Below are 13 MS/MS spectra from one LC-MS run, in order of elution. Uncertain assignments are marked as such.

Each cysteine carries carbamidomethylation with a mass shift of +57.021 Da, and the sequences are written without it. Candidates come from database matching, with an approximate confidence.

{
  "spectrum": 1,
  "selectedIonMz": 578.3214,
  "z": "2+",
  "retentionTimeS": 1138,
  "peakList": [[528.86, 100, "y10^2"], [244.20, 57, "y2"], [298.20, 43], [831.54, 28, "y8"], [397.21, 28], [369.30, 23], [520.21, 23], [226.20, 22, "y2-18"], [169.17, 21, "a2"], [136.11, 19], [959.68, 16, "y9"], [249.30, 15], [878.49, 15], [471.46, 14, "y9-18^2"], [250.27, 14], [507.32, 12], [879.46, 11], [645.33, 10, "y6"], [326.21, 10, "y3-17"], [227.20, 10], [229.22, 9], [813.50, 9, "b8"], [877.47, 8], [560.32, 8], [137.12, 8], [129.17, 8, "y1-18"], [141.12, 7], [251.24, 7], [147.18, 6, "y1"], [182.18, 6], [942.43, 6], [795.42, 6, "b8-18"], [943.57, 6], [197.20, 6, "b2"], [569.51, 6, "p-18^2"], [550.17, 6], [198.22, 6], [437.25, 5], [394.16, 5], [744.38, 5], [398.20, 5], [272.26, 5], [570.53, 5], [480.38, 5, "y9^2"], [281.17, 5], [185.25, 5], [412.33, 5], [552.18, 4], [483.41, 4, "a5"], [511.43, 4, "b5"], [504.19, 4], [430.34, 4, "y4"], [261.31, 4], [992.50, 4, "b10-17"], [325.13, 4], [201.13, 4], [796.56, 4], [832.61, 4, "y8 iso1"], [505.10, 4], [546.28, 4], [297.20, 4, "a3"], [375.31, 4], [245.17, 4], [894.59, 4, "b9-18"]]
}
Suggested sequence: VPQSVTNSVPK
Confidence: near certain
Mass error: -1.1 ppm | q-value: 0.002

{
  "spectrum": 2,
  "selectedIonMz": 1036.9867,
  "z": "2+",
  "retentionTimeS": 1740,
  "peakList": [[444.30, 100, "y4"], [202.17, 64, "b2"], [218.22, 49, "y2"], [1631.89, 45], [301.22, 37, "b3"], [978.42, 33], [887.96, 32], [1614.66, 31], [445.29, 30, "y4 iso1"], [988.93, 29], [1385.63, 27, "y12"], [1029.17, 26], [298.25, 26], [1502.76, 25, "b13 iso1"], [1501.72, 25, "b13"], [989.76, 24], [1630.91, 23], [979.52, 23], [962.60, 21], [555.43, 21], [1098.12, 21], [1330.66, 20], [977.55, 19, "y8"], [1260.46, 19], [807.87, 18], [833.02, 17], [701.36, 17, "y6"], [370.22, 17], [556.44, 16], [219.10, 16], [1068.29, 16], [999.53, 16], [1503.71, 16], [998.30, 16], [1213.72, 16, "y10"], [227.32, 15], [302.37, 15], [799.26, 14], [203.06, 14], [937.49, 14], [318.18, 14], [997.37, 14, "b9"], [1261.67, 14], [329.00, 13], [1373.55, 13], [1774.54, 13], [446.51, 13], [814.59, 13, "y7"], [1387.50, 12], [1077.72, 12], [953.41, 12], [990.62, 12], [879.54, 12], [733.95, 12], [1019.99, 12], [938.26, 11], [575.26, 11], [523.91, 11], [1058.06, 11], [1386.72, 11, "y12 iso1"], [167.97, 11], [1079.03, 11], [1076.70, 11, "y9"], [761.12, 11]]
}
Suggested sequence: SNVCINGN(deam)HVYLEQPEAK
Confidence: likely
Other candidates: SNVCIN(deam)GNHVYLEQPEAK (long shot); SN(deam)VCINGNHVYLEQPEAK (long shot)

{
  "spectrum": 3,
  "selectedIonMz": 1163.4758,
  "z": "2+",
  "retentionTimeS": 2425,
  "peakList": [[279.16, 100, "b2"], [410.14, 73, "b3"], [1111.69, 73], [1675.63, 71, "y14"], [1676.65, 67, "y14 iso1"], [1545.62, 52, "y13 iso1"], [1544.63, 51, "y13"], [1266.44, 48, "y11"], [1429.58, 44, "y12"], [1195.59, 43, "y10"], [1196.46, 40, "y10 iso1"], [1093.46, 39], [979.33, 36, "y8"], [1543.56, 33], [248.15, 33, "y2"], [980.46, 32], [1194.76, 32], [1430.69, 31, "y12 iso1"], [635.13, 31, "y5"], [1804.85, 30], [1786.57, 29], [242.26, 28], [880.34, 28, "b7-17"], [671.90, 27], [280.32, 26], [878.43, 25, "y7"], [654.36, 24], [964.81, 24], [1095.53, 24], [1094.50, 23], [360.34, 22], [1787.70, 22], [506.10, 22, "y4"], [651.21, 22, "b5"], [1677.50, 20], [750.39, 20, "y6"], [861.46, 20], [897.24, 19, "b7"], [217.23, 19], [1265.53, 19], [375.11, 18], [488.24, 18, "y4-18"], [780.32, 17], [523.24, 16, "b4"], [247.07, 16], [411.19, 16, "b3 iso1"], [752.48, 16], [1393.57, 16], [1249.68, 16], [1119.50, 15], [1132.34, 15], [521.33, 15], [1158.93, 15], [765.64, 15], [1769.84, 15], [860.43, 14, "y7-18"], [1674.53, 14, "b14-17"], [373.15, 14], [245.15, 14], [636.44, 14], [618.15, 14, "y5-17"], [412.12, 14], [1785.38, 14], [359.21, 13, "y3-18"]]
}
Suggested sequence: YDMLQMDYATN(deam)TQDEEETK
Confidence: very likely
Mass error: +3.0 ppm | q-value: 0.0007

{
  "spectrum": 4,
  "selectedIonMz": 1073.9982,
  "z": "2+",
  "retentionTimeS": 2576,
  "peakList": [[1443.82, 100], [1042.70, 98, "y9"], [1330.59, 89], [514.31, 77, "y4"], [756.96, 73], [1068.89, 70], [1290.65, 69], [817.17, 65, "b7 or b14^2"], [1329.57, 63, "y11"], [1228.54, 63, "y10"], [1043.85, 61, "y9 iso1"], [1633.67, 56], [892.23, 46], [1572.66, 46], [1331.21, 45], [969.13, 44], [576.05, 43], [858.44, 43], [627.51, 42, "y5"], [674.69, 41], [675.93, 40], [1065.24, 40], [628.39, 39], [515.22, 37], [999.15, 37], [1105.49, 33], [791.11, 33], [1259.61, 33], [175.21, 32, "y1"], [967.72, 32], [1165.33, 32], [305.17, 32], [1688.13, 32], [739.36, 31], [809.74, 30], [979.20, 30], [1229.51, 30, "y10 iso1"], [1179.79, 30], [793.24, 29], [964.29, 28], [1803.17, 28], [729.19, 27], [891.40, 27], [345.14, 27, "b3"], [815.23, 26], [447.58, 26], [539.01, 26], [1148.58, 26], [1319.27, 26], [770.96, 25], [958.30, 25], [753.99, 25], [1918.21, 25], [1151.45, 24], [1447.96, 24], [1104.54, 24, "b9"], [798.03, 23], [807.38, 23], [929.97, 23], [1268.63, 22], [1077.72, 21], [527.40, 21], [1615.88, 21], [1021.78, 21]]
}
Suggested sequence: KTDDDEITWGNDELPIER picked at isotope +1
Confidence: long shot
Other candidates: KTDDDEITWGN(deam)DELPIER (long shot)

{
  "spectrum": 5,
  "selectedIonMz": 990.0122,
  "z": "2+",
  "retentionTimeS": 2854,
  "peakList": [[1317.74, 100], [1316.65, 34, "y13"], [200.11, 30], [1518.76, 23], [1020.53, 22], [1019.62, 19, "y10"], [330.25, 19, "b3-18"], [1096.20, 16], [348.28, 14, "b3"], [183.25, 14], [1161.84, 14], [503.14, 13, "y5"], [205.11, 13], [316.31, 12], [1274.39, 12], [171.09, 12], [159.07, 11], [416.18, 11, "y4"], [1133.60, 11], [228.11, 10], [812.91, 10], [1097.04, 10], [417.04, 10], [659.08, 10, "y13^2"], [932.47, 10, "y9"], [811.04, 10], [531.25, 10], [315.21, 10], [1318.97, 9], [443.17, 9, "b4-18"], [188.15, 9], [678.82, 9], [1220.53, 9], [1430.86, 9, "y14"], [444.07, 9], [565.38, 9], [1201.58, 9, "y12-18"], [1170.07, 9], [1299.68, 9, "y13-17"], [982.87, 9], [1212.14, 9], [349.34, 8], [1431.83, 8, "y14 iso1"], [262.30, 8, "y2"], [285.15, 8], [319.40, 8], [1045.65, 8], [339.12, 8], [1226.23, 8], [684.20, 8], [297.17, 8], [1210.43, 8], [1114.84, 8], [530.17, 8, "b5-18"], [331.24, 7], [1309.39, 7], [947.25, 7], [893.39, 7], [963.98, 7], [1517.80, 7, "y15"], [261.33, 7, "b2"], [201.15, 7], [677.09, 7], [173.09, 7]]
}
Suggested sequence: LFSLSNPSLSTTNLSGPSR picked at isotope +1
Confidence: long shot
Other candidates: LFSLSNPSLSTTN(deam)LSGPSR (long shot); LFSLSN(deam)PSLSTTNLSGPSR (long shot)

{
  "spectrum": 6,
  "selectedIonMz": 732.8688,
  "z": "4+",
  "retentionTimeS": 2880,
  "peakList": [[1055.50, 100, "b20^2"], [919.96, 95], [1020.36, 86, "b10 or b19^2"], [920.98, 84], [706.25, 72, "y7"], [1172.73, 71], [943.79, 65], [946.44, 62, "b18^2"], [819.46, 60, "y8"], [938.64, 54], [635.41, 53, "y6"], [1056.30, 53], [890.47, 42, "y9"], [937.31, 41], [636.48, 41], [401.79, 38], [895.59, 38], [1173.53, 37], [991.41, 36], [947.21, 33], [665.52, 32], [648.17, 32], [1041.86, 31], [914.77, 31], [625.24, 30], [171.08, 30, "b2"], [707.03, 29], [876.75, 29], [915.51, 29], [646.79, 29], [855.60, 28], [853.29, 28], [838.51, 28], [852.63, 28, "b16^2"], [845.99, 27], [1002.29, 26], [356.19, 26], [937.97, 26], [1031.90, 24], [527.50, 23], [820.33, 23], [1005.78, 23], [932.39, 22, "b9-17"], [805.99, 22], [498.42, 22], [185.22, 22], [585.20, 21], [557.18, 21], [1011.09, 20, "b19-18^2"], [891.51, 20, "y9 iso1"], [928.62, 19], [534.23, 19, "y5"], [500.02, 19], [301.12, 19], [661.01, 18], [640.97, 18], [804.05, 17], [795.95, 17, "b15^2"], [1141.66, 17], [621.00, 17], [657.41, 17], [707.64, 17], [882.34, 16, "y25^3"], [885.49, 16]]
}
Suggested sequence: VANDN(deam)APEHALRPGFLSTFALATDQGSK
Confidence: long shot
Other candidates: VAN(deam)DNAPEHALRPGFLSTFALATDQGSK (long shot)

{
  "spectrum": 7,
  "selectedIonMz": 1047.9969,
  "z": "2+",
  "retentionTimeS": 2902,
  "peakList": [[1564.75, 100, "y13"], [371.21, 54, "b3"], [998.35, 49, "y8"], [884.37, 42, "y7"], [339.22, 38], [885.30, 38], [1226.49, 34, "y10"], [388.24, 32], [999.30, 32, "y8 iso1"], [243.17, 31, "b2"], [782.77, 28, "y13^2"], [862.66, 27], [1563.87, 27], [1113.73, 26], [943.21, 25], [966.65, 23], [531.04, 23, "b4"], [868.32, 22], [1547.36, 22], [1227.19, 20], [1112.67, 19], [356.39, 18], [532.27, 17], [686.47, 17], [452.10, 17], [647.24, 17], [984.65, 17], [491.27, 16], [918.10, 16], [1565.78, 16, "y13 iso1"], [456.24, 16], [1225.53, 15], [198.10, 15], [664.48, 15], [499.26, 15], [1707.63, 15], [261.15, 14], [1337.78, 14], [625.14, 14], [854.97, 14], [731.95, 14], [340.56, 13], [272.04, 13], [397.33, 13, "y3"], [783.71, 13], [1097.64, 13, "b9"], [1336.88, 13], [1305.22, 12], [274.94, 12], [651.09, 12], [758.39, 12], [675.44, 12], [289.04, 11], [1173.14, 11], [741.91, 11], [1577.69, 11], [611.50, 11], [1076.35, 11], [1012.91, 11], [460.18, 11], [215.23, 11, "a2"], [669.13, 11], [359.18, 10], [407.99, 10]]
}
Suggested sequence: LEQCPLQLN(deam)NPFNEYSK
Confidence: toss-up
Other candidates: LEQCPLQ(deam)LNNPFNEYSK (long shot); LEQCPLQLNN(deam)PFNEYSK (long shot); LEQCPLQLNNPFN(deam)EYSK (long shot)

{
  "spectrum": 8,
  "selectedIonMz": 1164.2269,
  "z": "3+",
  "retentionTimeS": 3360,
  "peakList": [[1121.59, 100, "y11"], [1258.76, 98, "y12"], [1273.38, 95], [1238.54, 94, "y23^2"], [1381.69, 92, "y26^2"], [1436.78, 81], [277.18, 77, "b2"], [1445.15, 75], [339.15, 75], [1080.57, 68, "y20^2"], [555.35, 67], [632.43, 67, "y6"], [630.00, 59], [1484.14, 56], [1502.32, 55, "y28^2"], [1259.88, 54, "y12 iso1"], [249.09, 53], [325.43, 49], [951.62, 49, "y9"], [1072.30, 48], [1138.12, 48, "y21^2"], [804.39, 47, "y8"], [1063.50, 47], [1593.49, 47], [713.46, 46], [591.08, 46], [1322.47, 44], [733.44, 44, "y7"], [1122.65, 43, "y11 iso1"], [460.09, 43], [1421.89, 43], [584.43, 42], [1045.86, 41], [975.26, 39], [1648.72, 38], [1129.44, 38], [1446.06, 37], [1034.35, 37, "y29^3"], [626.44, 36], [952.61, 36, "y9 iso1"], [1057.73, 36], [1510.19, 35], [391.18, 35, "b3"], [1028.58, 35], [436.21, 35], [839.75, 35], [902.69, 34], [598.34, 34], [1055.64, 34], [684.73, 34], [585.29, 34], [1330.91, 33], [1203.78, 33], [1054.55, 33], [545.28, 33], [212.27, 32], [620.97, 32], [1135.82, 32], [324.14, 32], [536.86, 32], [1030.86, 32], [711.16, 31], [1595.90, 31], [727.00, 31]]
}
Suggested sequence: YLNPLQTDAAEN(deam)NVCDINSVHGLFATGTIEGR
Confidence: likely
Other candidates: YLNPLQTDAAENNVCDIN(deam)SVHGLFATGTIEGR (long shot); YLNPLQTDAAENN(deam)VCDINSVHGLFATGTIEGR (long shot)

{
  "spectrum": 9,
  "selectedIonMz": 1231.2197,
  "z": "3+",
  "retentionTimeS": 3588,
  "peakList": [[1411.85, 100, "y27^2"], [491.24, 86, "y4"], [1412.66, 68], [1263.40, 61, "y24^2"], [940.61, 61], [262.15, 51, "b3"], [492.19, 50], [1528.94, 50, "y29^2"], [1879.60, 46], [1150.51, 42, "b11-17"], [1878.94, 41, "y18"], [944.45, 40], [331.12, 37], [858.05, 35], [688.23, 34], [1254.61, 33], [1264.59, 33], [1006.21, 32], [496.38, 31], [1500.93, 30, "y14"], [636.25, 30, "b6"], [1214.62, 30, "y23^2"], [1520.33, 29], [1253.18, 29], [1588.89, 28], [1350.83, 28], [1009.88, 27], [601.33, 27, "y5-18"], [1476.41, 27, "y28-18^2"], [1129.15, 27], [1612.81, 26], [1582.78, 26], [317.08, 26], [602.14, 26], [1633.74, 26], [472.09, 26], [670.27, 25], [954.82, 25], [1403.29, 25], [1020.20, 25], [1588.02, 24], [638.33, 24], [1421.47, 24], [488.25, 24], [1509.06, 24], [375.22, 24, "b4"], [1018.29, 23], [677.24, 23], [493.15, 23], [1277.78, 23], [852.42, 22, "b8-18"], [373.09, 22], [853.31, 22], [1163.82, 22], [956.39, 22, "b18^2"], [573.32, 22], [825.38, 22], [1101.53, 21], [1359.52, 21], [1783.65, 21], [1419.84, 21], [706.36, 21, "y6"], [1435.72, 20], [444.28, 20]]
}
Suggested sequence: SSSLNFSFPSLPTMGQ(deam)MPGHSSDTSGLSFSQPSCK
Confidence: toss-up

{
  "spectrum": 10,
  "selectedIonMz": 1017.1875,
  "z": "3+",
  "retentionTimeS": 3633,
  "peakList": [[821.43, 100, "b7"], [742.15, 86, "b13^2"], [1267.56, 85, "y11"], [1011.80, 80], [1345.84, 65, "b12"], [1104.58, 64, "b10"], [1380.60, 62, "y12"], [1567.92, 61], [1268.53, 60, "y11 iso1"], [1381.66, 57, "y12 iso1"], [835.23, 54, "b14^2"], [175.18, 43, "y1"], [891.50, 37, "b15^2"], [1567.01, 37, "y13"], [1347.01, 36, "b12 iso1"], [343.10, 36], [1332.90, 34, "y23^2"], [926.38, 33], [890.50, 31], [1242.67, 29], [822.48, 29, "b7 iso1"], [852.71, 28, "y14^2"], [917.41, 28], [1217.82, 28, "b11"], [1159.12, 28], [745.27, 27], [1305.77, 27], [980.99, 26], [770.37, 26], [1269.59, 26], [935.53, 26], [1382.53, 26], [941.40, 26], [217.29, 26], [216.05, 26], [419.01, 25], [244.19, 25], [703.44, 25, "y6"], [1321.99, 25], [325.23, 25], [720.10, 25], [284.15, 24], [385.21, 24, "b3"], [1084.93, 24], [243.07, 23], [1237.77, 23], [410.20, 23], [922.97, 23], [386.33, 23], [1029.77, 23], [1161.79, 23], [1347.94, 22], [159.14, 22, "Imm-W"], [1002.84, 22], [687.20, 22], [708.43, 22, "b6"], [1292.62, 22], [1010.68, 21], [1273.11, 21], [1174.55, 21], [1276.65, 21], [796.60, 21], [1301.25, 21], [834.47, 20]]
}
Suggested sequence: RVEPPELPADLQHWISYNEASSQLLR picked at isotope +1
Confidence: toss-up
Other candidates: RVEPPELPADLQ(deam)HWISYNEASSQLLR (long shot); RVEPPELPADLQHWISYN(deam)EASSQLLR (long shot)

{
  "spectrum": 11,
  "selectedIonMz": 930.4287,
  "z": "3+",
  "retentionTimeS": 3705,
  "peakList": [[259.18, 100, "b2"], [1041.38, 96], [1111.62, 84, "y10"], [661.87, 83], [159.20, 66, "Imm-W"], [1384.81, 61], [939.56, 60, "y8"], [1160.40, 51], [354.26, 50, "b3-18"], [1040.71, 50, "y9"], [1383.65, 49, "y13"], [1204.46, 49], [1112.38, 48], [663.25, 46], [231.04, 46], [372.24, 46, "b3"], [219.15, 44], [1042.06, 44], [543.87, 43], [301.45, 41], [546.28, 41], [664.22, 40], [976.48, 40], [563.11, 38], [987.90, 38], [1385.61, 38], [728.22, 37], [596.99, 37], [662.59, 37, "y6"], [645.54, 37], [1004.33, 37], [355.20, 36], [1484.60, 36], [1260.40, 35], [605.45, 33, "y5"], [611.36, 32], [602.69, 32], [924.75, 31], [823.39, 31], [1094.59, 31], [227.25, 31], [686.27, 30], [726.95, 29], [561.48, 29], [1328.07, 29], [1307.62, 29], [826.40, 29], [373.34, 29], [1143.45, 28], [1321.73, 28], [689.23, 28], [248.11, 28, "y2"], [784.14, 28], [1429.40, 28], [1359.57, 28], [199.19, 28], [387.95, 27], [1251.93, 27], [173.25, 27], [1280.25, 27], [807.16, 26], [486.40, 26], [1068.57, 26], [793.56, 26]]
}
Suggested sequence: EEILENWNMFVGSQATNYGEDLTK picked at isotope +1
Confidence: long shot
Other candidates: EEILENWN(deam)MFVGSQATNYGEDLTK (long shot); EEILEN(deam)WNMFVGSQATNYGEDLTK (long shot)

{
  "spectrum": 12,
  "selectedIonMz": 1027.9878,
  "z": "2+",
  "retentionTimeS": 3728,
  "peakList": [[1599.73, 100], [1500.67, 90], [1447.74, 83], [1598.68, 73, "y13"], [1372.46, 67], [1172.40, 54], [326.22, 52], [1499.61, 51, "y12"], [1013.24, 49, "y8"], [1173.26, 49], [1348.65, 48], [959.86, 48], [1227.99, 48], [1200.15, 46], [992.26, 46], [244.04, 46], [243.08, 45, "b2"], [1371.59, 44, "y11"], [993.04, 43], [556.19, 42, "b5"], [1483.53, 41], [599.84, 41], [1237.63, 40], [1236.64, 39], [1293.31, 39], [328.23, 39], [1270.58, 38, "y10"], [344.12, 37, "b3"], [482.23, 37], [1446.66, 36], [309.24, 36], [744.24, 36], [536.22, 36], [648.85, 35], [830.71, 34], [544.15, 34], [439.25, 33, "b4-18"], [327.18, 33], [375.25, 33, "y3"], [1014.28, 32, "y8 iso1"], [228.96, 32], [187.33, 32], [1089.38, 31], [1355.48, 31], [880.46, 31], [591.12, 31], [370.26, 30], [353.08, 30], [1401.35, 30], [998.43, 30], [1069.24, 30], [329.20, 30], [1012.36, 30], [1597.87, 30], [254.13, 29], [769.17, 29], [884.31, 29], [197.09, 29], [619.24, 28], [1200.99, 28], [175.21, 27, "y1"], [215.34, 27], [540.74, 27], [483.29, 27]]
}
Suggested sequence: NQTLVQTAWN(deam)YMNDSLR
Confidence: toss-up
Other candidates: NQTLVQTAWNYMN(deam)DSLR (long shot)

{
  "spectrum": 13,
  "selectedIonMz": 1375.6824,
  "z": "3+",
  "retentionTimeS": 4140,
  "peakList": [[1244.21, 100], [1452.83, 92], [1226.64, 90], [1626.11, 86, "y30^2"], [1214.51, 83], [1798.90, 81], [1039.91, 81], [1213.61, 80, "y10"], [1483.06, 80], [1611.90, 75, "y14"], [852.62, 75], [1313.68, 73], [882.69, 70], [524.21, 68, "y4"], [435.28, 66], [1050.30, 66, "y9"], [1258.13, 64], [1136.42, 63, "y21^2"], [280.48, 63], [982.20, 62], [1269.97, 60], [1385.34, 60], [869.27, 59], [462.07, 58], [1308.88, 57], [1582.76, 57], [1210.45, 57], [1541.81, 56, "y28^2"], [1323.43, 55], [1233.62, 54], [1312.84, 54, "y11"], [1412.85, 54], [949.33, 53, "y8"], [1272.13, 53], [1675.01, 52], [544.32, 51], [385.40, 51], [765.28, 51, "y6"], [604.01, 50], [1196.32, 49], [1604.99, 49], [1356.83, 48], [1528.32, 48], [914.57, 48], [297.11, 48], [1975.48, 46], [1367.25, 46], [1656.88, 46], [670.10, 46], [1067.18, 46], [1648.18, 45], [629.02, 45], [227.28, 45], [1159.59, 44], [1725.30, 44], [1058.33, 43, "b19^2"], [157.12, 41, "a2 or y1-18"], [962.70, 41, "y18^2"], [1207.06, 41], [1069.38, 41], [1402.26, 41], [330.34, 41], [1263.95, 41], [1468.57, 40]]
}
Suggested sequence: ALEAFDLDPAQWGVNVQPYSGSPAN(deam)LAVYTALLQPHDR
Confidence: toss-up

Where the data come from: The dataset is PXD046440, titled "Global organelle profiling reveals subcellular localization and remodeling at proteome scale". Species listed for the study: Homo sapiens and Human coronavirus OC43. The sample: strain: HEK293; material: cells. The digesting enzyme was trypsin. Instrument: Orbitrap Fusion Lumos, HCD. Fragment m/z values are accurate only to about 0.5.